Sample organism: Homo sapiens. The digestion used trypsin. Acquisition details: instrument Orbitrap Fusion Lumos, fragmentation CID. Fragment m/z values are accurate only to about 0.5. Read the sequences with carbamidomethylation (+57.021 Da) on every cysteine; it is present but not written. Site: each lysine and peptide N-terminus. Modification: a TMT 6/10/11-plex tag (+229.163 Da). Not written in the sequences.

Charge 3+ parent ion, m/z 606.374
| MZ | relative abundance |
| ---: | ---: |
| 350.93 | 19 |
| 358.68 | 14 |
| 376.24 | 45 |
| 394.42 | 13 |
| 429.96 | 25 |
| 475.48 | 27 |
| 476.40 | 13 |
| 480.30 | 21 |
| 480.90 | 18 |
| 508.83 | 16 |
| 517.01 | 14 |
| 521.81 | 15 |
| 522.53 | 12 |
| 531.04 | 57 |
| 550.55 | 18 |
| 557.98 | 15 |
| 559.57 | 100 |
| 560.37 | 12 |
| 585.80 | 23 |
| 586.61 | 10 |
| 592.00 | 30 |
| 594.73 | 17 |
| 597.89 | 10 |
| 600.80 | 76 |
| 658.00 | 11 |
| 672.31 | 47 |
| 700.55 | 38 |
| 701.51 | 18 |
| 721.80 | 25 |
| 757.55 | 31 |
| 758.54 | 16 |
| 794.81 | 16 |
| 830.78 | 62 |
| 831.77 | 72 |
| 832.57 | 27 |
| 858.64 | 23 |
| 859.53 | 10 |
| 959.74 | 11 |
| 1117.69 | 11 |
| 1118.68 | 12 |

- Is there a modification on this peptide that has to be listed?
  Negative.

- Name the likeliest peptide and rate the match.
  KEAATTGPQVK
P(correct): 99%

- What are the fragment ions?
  {"559.57": "b7²⁺ or a1", "600.80": "p-H2O³⁺", "531.04": "b6²⁺", "672.31": "b9²⁺", "376.24": "y1", "700.55": "y4", "757.55": "y5", "475.48": "y2", "429.96": "y6²⁺ or b4²⁺", "721.80": "b10²⁺", "858.64": "y6 or b4", "480.30": "y7²⁺ or b5²⁺", "350.93": "y4²⁺", "550.55": "b7-H2O²⁺", "701.51": "y4+i", "758.54": "y5+i", "394.42": "b3²⁺", "959.74": "y7 or b5", "1117.69": "b7"}

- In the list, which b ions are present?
  b3, b6, b7, b9 and b10.

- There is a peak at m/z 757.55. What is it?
  The ion at m/z 757.55 is y5, corresponding to the last 5 residues (GPQVK), charge 1+.

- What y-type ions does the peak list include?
  y1, y2, y4 and y5.

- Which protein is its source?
  Zinc finger CCCH domain-containing protein 18 (ZC3H18, Q86VM9), residues 500 to 510.